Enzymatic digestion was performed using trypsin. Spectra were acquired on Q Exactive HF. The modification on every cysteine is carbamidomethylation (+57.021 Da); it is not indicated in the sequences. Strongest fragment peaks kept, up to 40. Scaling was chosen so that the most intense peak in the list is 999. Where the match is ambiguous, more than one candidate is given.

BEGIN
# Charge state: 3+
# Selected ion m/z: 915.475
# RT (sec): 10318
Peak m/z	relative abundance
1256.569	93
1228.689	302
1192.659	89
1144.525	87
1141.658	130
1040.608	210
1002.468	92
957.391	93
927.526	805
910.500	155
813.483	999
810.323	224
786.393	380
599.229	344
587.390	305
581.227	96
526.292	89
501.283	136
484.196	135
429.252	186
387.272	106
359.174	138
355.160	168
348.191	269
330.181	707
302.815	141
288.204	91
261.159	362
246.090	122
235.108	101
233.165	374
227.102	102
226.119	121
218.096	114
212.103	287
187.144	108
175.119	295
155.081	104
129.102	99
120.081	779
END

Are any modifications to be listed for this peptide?
No modification to report.

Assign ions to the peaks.
175.119,y1 +R
288.204,y2 +I
387.272,y3 +V
587.390,y5 +SL
813.483,y7 +PE
927.526,y8 +N
1040.608,y9 +I
1141.658,y10 +T
1228.689,y11 +S
261.159,b2 +LF
348.191,b3 +S
1256.569,b12
910.500,y8-NH3
330.181,b3-H2O
429.252,b4-H2O
233.165,a2
155.081,internal PG
212.103,internal PN
226.119,internal PGA
227.102,internal PE
235.108,internal FS
355.160,internal PGAE
599.229,internal PGAEED
120.081,Imm-F

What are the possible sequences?
LFSVPNPGAEEDFLSTINPESLVIR - 99%

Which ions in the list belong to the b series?
b2, b3 and b12.

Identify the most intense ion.
At m/z 813.483: y7, corresponding to the last 7 residues (PESLVIR), charge 1+.

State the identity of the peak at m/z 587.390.
m/z 587.390 is identified as y5, representing the last 5 residues (SLVIR), charge 1+.

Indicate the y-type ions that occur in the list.
y1, y2, y3, y5, y7, y8, y9, y10 and y11.